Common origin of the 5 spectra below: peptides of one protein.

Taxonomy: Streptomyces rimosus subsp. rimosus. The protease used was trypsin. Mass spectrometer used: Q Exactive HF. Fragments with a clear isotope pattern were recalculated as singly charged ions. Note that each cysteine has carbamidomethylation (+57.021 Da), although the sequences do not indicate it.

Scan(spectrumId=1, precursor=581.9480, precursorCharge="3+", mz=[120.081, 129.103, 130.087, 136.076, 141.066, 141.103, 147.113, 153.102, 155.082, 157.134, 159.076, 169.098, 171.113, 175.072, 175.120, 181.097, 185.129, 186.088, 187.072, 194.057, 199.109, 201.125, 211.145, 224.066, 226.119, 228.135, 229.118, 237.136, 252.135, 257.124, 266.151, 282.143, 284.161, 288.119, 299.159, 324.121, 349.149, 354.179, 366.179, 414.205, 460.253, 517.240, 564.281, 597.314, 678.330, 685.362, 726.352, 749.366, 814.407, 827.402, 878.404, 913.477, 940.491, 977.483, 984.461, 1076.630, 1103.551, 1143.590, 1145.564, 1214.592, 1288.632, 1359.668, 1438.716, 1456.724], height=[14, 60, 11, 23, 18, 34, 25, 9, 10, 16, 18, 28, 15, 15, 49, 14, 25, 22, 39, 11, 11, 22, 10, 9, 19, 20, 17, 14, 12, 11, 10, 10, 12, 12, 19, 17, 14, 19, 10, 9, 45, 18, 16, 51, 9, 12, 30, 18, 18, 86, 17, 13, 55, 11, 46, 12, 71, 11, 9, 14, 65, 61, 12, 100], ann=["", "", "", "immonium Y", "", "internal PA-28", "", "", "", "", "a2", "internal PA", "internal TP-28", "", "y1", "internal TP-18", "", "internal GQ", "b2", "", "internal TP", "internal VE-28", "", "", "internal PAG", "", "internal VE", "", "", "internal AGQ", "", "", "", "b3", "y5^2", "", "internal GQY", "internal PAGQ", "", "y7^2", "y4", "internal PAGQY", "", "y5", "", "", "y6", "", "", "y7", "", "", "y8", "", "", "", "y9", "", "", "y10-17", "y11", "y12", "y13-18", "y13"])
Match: ADTPAGQYLTEHGVER (confidence 99%)

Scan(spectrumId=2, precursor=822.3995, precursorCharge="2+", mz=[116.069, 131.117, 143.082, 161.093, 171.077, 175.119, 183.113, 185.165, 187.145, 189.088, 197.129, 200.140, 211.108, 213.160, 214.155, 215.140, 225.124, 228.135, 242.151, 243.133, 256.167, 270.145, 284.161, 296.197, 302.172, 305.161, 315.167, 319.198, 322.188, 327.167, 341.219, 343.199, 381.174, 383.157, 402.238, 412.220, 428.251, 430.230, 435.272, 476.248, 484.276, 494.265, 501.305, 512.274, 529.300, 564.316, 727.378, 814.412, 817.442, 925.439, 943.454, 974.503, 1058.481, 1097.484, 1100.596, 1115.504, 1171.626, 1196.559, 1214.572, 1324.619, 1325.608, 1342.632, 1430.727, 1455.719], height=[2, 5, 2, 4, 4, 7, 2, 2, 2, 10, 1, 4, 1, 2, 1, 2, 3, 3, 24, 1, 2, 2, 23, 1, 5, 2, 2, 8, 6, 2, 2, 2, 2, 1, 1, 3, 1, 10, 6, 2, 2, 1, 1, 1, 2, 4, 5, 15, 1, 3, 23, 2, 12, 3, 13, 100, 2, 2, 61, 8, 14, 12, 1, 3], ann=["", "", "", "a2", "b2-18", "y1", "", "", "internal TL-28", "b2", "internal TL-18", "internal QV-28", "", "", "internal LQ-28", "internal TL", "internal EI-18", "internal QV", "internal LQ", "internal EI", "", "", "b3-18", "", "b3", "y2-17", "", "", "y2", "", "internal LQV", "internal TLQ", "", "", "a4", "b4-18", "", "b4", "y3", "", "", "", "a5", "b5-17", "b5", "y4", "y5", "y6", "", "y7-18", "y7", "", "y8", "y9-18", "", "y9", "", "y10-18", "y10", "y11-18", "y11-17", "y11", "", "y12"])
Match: STLQVGDESYEIFR (confidence 99%)

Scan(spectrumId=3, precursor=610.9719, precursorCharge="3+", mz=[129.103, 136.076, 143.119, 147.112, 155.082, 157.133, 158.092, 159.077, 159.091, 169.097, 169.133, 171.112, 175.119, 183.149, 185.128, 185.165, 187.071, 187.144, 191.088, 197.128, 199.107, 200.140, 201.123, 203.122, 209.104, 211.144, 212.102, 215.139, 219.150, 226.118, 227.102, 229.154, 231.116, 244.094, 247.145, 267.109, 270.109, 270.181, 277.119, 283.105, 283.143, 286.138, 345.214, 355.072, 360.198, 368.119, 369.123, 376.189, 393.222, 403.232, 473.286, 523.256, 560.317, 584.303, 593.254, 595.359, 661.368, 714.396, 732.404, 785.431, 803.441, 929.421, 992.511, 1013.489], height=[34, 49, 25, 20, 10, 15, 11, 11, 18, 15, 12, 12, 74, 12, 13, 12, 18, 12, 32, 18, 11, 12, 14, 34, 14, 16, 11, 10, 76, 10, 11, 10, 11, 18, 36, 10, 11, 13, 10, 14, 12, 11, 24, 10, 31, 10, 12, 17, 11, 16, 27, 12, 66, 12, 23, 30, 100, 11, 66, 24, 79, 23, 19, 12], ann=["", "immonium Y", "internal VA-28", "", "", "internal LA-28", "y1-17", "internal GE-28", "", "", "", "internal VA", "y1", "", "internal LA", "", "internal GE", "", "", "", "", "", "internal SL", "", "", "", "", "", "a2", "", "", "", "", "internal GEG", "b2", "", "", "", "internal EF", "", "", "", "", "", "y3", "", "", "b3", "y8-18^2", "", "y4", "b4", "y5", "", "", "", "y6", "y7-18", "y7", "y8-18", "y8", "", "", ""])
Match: FVEFYGEGVAATSLANR (confidence 99%)

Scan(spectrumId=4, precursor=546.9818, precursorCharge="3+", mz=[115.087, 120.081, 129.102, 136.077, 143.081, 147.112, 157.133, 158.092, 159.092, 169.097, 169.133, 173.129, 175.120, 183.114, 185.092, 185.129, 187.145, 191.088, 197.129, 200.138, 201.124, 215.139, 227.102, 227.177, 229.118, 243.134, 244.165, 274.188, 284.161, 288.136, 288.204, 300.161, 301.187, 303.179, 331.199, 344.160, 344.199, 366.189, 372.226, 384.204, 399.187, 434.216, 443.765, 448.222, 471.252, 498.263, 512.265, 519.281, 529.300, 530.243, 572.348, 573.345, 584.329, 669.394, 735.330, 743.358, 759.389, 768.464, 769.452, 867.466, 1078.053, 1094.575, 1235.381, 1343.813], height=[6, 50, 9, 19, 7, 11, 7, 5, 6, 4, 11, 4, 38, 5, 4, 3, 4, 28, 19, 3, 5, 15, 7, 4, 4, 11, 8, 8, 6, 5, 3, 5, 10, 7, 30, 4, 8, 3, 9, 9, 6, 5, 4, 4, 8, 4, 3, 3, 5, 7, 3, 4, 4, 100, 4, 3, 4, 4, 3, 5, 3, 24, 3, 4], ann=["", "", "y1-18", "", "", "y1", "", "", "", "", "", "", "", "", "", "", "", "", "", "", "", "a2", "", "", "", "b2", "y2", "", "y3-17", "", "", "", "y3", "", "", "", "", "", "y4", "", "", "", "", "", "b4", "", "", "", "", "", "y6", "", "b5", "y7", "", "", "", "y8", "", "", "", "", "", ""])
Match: LELDLSTVVPSIAGPK (confidence 99%)

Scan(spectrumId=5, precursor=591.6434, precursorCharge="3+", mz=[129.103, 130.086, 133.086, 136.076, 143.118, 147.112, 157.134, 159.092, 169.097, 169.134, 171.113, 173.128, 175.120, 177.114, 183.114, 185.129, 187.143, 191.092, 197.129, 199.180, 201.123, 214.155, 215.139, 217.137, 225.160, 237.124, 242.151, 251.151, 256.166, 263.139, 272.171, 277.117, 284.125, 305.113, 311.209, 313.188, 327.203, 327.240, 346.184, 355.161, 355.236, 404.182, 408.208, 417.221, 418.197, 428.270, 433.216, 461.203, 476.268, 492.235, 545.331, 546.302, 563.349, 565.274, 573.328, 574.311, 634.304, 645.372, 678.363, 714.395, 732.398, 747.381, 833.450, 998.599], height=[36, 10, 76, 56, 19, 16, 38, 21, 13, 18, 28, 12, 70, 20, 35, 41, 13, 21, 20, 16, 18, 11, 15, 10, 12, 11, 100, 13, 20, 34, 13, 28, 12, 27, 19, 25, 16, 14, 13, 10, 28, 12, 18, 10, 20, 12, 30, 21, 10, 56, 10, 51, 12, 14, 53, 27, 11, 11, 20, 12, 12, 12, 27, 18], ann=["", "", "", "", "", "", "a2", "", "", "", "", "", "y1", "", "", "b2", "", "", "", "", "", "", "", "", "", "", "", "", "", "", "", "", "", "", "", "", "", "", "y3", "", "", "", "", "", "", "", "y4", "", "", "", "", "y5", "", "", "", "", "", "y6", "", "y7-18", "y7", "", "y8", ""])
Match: AINENDLAVTSVLSGNR (confidence 99%)

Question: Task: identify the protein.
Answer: Aconitate hydratase (acnA, A0ABY3YWV9).

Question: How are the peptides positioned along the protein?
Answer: STLQVGDESYEIFR (10-23), FVEFYGEGVAATSLANR (275-291), LELDLSTVVPSIAGPK (354-369), AINENDLAVTSVLSGNR (530-546), ADTPAGQYLTEHGVER (698-713).

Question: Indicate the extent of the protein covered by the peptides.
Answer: The peptides cover 80 of the 905 residues, i.e. 9%.